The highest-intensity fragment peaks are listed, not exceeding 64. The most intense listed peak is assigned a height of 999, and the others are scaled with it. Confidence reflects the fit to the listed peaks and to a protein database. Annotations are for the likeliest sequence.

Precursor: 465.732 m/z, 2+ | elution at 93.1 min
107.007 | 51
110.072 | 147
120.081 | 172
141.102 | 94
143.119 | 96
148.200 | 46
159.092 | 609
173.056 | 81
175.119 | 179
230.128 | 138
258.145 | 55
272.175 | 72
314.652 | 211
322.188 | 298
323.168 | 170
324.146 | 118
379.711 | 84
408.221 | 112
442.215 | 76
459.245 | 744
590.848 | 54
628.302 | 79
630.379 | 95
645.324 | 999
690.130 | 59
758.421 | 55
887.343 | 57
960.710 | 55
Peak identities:
175.119  y1 +R
322.188  y2 +F
459.245  y3 +H
645.324  y4 +W
323.168  y4++
758.421  y5 +L
379.711  y5++
408.221  y6++ +G
173.056  b2 +DG
442.215  y3-NH3
628.302  y4-NH3
314.652  y4-NH3++
258.145  a3
324.146  int WH
110.072  imm H
120.081  imm F
159.092  imm W
Rank 1: DGLWHFR (0.99)
Mods: none
Calculated mass: 929.4508 Da
Explained intensity: 84%
Bonds covered: 6 of 6
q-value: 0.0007
Protein: Beta-glucuronidase (Gusb, P12265)
Taxon: Mus musculus
Specificity: one end was not made by the enzyme
Residues the ladder does not order: none

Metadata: Species: Mus musculus. The protein sample was treated with trypsin for digestion. Run on Orbitrap Exploris 480, fragmented with HCD.